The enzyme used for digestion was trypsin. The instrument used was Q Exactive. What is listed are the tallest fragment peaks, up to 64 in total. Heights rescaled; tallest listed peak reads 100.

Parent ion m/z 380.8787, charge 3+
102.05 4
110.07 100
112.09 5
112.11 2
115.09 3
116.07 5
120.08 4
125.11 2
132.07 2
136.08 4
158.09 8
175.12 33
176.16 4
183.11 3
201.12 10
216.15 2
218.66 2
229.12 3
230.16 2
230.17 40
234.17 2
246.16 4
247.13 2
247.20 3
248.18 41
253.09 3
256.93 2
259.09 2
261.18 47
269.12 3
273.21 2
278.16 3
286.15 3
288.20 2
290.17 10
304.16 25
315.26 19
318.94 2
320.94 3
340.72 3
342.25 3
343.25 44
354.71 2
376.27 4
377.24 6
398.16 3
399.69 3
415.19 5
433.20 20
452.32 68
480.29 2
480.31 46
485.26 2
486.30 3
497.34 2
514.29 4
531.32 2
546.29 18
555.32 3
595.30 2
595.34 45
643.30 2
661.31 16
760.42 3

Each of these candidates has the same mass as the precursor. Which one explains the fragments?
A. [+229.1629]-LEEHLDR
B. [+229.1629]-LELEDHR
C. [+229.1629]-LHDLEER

C, peptide [+229.1629]-LHDLEER.

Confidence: secure
Marked peaks:
102.05	imm E
110.07	imm H
112.09	imm R-NH3
158.09	y1-NH3
175.12	y1
201.12	internal DL-CO
229.12	internal DL
230.17	whole tag
253.09	internal HD
259.09	internal EE
286.15	y2-H2O
304.16	y2
315.26	a1
343.25	b1
354.71	b4++
399.69	y6++
415.19	y3-H2O
433.20	y3
452.32	a2
480.31	b2
546.29	y4
595.34	b3
643.30	y5-H2O
661.31	y5